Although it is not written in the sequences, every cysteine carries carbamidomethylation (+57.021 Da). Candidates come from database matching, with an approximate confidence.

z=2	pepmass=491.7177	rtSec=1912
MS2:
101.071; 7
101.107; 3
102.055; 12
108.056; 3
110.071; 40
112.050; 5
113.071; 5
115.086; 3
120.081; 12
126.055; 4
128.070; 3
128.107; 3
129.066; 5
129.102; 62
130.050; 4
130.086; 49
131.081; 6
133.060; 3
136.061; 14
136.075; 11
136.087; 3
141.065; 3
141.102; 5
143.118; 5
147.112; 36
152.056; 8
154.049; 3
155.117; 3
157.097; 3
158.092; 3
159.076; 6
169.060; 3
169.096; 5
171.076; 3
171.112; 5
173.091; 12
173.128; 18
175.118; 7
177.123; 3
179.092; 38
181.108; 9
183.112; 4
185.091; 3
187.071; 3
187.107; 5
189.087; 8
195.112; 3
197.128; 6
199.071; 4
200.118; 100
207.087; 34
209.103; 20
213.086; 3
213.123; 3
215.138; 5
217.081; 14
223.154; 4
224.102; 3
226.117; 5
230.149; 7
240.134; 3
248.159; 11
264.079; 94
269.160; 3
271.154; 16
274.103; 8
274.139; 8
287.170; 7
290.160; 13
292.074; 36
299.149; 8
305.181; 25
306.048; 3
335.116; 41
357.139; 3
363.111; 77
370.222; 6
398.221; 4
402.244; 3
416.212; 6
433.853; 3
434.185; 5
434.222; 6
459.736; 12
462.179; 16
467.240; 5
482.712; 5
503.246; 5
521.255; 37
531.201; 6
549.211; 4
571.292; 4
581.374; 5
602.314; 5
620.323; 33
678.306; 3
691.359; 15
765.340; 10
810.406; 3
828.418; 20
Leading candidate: QPYCETGK
P(correct): 90%
Also possible: nothing close
Mods: only the fixed ones
Bond coverage: 4 of 7
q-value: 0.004
From protein: BMA-ALP-1 (Bma-alp-1, A0A4E9EU71)
Protein's organism: Brugia malayi
Peptide ends: one end was not made by the enzyme
Residues whose order the peaks leave open: Q1-P2, Y3-C4, T6-G7
Peak assignments: 101.071 [a1] | 101.107 [immonium K] | 102.055 [immonium E] | 129.102 [y1-18] | 130.086 [y1-17] | 136.075 [immonium Y] | 147.112 [y1] | 187.107 [y2-17] | 209.103 [y4-17^2] | 226.117 [b2] | 287.170 [y3-18] | 305.181 [y3] | 416.212 [y4-18] | 434.222 [y4] | 482.712 [p-18^2] | 531.201 [b4-18] | 549.211 [b4]

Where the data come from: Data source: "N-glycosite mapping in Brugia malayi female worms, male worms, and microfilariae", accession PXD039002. Sample source (organism): Brugia malayi. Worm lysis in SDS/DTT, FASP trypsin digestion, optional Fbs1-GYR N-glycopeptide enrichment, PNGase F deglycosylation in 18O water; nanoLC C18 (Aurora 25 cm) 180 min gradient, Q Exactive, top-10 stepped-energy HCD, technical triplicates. Experimental condition: material: microfilariae; time: microfilariae; treatment: PNGase F deglycosylation in 18O water; extract: total tryptic peptides (no enrichment). Proteins were subjected to digestion with trypsin. The instrument in this experiment was Q Exactive; ions were fragmented by HCD.